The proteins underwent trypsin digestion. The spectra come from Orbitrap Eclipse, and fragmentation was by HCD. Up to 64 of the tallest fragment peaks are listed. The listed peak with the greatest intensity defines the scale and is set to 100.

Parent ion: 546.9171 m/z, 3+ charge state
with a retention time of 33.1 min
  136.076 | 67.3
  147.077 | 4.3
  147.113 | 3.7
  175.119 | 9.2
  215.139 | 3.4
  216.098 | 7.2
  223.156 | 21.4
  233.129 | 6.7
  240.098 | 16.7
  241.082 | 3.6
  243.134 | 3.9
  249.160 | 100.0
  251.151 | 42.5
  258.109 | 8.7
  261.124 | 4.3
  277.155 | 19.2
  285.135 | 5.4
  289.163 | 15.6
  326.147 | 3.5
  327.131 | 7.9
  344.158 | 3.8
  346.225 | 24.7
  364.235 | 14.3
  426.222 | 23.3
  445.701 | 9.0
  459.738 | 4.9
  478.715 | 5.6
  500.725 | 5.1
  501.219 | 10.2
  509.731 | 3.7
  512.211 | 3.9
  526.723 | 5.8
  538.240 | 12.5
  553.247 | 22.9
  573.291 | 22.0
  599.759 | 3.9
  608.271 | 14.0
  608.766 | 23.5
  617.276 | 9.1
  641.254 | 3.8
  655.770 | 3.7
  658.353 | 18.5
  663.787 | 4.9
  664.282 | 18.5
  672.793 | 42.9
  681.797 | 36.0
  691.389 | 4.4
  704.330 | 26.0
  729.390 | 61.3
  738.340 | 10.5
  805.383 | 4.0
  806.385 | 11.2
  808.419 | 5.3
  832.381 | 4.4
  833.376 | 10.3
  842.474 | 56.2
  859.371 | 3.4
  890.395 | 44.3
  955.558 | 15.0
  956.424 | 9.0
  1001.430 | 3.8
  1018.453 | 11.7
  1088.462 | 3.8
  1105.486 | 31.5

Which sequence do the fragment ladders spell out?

The precursor m/z of 546.9171 at charge 3+ translates to a neutral mass of 1637.729 Da.

The y series goes from the C-terminus, and its starting value is water plus a proton (19.018):
y1 175.119: +156.101 = R
y2 289.163: +114.044 = N
y3 426.222: +137.059 = H
y4 573.291: +147.069 = F
y5 704.330: +131.039 = M
y6 833.376: +129.046 = E
y7 890.395: +57.019 = G
y8 1018.453: +128.058 = Q
y9 1105.486: +87.033 = S
From the final y ion to the whole peptide (MH+): 533.25 = an open gap

These steps get as far as [533.25 Da]SQGEMFHNR, leaving the gaps open.

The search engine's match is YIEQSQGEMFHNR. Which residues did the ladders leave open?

533.25: YIEQ, 533.249 by calculation
Its calculated mass is 1637.726 Da, and the precursor gives 1637.729.

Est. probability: 0.99
Ions assigned: a2 at 249.160, imm Y at 136.076, y7 at 890.395, y11-H2O^2 at 672.793, y11^2 at 681.797, y9 at 1105.486, y5 at 704.330, y10-NH3^2 at 608.766, y3 at 426.222, y9^2 at 553.247, y4 at 573.291, b2 at 277.155, int(EQ-H2O) at 240.098, y2 at 289.163, y10-H2O^2 at 608.271, y8 at 1018.453, y12^2 at 738.340, y6 at 833.376, y8-NH3^2 at 501.219, y1 at 175.119, y10^2 at 617.276, y7^2 at 445.701, int(EQ) at 258.109, int(QS) at 216.098, int(FH) at 285.135, y8-H2O^2 at 500.725, int(IE) at 243.134, y5-NH3^2 at 344.158, y8-NH3 at 1001.430, y9-NH3 at 1088.462, y8^2 at 509.731, int(IE-CO) at 215.139
Likely interfering peptide: HLLPVETQR, 2+, precursor 546.81. Ions: b2 at 251.151, b3 at 364.235, y6 at 729.390, y7 at 842.474, y8 at 955.558